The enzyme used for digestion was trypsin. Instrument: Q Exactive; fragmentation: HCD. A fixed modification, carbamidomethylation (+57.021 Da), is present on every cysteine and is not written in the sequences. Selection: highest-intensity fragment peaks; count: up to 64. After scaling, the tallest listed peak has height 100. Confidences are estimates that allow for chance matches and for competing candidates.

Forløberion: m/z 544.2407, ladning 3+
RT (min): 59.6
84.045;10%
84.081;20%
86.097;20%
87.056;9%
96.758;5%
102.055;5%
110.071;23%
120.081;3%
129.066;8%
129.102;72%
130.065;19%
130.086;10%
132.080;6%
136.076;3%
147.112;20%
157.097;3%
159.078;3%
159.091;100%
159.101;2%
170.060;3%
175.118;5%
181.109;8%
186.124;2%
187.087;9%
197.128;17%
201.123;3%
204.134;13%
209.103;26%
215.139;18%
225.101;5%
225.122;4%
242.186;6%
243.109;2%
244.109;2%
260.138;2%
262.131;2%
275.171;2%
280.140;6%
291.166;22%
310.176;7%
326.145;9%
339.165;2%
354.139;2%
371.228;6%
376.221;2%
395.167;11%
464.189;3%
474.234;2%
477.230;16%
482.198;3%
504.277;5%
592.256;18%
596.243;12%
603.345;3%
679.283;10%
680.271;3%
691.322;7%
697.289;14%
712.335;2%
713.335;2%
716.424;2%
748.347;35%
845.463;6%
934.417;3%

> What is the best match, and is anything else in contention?
HAADSNTWGVDGESGK, firm, 99%

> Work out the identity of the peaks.
y(1)+ (147.112), y(2)+ (204.134), y(3)+ (291.166), y(5)+ (477.230), y(6)+ (592.256), y(7)+ (691.322), y(8)+ (748.347), y(9)+ (934.417), b(2)+ (209.103), b(3)+ (280.140), b(4)+ (395.167), b(5)+ (482.198), b(6)+ (596.243), b(7)+ (697.289), y(1)-H2O+ (129.102), y(1)-NH3+ (130.086), y(2)-H2O+ (186.124), b(3)-H2O+ (262.131), b(5)-H2O+ (464.189), b(7)-H2O+ (679.283), a(2)+ (181.109), internal GV (157.097), internal WG (244.109), imm(E-H2O) (84.045), imm(K-NH3) (84.081), imm(N) (87.056), imm(E) (102.055), imm(H) (110.071), imm(W) (159.091)

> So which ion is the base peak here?
You are looking at imm(W) at m/z 159.091, which corresponds to the immonium ion of tryptophan.